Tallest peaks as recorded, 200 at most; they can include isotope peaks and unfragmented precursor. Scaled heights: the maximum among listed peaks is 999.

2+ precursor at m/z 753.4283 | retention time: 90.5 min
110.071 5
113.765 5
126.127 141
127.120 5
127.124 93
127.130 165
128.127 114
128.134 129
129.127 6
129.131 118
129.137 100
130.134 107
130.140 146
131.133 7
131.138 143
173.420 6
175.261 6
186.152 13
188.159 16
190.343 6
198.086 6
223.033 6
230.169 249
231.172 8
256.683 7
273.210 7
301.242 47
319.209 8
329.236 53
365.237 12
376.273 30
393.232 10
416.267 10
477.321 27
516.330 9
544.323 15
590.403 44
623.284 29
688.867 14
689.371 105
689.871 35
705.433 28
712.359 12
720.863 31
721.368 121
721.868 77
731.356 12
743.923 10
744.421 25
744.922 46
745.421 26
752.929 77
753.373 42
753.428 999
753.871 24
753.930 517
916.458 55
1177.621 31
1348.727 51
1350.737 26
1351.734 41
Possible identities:
- (+229.16)-VSQQEDITK(+229.16) - 0.99
PTMs: a TMT 6/10/11-plex tag on the N-terminus and a TMT 6/10/11-plex tag on K9
Chemical formula: C59[13C]8H114N14[15N]2O22
Calculated monoisotopic mass: 1504.8503 Da
Cleavages seen: 7 of 8
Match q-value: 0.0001
Residues whose order the peaks leave open: Q4-E5
Fragment matches:
m/z 126.127: reporter ion
m/z 127.120: reporter ion
m/z 127.124: reporter ion
m/z 127.130: reporter ion
m/z 128.127: reporter ion
m/z 128.134: reporter ion
m/z 129.127: reporter ion
m/z 129.131: reporter ion
m/z 129.137: reporter ion
m/z 130.134: reporter ion
m/z 130.140: reporter ion
m/z 131.133: reporter ion
m/z 131.138: reporter ion
m/z 230.169: whole tag
m/z 231.172: whole tag M+1
m/z 301.242: a1
m/z 329.236: b1
m/z 376.273: y1
m/z 416.267: b2
m/z 477.321: y2
m/z 516.330: a3
m/z 544.323: b3
m/z 590.403: y3
m/z 705.433: y4
m/z 744.421: precursor-H2O++
m/z 744.922: precursor-NH3++
m/z 745.421: precursor-NH3++ M+1
m/z 753.428: precursor++
m/z 753.930: precursor++ M+1
m/z 916.458: b6
m/z 1177.621: y8

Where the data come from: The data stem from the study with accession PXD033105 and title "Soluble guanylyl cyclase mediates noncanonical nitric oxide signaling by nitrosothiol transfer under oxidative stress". Species in the dataset: Mus musculus and Rattus norvegicus. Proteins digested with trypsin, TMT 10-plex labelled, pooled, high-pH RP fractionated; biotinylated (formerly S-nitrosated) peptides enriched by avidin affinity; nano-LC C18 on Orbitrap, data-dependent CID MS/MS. Digestion protease: trypsin. The experiment used Q Exactive HF as its mass spectrometer.